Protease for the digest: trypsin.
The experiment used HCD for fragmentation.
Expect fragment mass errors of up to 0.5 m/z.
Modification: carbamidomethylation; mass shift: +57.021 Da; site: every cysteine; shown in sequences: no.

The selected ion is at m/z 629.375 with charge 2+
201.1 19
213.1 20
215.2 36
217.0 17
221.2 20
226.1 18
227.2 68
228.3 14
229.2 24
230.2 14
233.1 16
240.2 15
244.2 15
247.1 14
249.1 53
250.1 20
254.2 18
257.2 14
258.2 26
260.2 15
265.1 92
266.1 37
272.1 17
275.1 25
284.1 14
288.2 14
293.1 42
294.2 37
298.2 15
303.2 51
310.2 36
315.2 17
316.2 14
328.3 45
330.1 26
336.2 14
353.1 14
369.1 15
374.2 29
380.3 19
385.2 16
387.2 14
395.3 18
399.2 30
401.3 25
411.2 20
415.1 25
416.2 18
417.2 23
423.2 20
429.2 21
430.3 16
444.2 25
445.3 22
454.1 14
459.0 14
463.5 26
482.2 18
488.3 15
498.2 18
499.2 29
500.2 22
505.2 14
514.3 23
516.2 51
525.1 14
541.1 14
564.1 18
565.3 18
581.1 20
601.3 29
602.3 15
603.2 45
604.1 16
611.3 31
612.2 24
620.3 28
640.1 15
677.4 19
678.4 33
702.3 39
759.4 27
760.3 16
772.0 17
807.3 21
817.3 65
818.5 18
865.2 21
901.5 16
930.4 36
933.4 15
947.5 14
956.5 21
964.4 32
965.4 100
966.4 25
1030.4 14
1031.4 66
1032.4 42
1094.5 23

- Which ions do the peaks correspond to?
  y2 +QK = 275.1, y3 +V = 374.2, y5 +AA = 516.2, y6 +S = 603.2, y7 +V = 702.3, y8 +D = 817.3, y9 +L = 930.4, y10 +T = 1031.4, b2 +LL = 227.2, b3 +T = 328.3, y5-H2O = 498.2, b3-H2O = 310.2, b4-H2O = 423.2, b11-NH3 = 1094.5, p-H2O++ = 620.3, y6 M+1 = 604.1, y8 M+1 = 818.5, y10 M+1 = 1032.4

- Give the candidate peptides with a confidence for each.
  1) LLTLDVSAAVQK (0.99)